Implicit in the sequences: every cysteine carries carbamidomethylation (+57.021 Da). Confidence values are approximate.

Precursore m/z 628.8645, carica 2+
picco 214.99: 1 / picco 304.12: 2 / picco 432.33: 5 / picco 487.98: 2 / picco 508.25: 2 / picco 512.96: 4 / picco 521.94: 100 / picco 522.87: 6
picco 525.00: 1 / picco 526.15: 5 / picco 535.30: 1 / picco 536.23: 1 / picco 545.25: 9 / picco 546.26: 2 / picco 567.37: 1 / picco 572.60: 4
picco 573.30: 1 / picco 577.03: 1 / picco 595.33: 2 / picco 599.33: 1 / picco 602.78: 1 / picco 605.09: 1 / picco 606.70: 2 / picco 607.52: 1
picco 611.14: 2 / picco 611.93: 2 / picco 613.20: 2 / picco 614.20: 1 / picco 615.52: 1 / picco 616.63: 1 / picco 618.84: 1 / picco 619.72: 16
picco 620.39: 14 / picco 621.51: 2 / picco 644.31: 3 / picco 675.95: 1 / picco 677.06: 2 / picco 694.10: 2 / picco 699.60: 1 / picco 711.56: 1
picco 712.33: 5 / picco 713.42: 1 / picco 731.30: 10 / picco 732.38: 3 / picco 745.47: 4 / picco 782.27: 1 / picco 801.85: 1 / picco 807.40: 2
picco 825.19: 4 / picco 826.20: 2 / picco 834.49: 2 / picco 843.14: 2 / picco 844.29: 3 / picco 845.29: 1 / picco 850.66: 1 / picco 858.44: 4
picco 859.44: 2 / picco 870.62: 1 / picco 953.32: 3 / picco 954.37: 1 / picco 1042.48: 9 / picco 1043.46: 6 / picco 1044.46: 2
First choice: LTPTLSVLQER
Est. probability: 99%
Chemical formula: C55H97N15O18
Error: +0.7 ppm
Bonds covered: 7 of 10
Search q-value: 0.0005
Measured neutral mass: 1255.714 Da
Residues the ladder does not order: L1-T2, P3-T4, E10-R11
Marked peaks: {"304.12": "y2", "432.33": "y3", "508.25": "b5-18", "521.94": "y9^2", "526.15": "b5", "545.25": "y4", "546.26": "y4 iso1", "595.33": "b6-18", "613.20": "b6", "614.20": "b6 iso1", "619.72": "parent-18^2", "644.31": "y5", "712.33": "b7", "731.30": "y6", "732.38": "y6 iso1", "844.29": "y7", "845.29": "y7 iso1", "953.32": "b9", "954.37": "b9 iso1", "1042.48": "y9", "1043.46": "y9 iso1"}

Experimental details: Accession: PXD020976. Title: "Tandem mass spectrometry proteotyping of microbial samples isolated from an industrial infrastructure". Cell pellets lysed in LDS buffer with bead-beating, short SDS-PAGE migration, in-gel trypsin digestion, nanoLC C18 gradient, LTQ-Orbitrap XL MS/MS. Proteolysis was carried out with trypsin. Low-resolution MS/MS; allow 0.5 m/z on fragment masses.